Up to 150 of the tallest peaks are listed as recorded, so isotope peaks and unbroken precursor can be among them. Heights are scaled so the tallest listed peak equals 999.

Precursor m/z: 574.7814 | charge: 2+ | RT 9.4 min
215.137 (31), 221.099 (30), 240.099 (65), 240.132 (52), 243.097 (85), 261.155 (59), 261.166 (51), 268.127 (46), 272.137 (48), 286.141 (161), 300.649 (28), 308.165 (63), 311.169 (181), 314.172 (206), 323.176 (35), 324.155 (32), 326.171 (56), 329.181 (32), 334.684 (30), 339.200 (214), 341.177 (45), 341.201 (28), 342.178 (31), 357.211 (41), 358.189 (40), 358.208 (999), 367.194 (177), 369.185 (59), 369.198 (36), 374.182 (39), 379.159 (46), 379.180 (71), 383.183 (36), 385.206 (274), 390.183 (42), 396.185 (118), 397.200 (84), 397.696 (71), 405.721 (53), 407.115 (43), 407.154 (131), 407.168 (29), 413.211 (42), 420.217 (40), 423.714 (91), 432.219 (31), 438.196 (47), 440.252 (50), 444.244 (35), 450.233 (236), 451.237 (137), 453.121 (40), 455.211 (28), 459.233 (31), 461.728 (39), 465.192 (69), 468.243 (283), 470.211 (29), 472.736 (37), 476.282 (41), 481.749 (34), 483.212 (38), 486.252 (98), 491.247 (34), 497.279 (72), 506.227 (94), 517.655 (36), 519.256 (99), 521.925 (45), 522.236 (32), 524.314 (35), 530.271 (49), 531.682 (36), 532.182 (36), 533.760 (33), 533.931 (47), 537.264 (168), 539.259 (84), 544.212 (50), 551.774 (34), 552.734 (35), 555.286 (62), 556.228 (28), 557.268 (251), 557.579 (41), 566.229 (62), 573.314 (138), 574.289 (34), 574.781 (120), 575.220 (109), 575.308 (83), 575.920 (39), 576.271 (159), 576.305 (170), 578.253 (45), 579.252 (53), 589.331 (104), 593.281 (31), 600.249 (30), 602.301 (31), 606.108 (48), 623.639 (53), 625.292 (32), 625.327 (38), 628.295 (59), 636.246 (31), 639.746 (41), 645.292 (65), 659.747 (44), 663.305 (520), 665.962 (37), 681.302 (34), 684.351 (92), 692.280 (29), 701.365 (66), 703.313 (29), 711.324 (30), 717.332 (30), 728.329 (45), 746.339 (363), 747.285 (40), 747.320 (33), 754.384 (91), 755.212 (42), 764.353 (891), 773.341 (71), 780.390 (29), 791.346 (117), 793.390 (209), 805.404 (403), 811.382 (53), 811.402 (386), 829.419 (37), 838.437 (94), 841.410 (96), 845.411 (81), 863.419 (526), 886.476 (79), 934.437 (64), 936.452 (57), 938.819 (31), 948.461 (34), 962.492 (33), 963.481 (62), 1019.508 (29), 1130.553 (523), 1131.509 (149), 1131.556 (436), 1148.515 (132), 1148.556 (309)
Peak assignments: 261.155 [y2 +NK], 358.208 [y3 +P], 663.305 [y5 +SW[Dioxidation]], 764.353 [y6 +T], 863.419 [y7 +V], 432.219 [y7++], 962.492 [y8 +V], 481.749 [y8++], 1019.508 [y9 +G], 286.141 [b3 +EGV], 385.206 [b4 +V], 486.252 [b5 +T], 791.346 [b7 +SW[Dioxidation]], 341.177 [y3-NH3], 645.292 [y5-H2O], 746.339 [y6-H2O], 747.320 [y6-NH3], 845.411 [y7-H2O], 268.127 [b3-H2O], 367.194 [b4-H2O], 468.243 [b5-H2O], 773.341 [b7-H2O], 357.211 [a4], 574.781 [precursor++], 1148.556 [precursor], 407.154 [int TSW[Dioxidation]]
Proposed sequence: EGVVTSW[Dioxidation]PNK
Assignment confidence: 90%
Modified residues: dioxidation on W7 | Elemental formula: C50H77N13O18 | Calculated mass: 1147.5510 Da | Share of listed intensity explained: 37% | Bond coverage: 7 of 9 | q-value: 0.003 | Order taken from the database: S6-W7, N9-K10

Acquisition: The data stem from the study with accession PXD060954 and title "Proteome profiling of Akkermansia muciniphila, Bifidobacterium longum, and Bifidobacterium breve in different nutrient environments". Sample organism: Akkermansia muciniphila ATCC BAA-835. Digestion: trypsin. Instrument of acquisition: timsTOF Pro.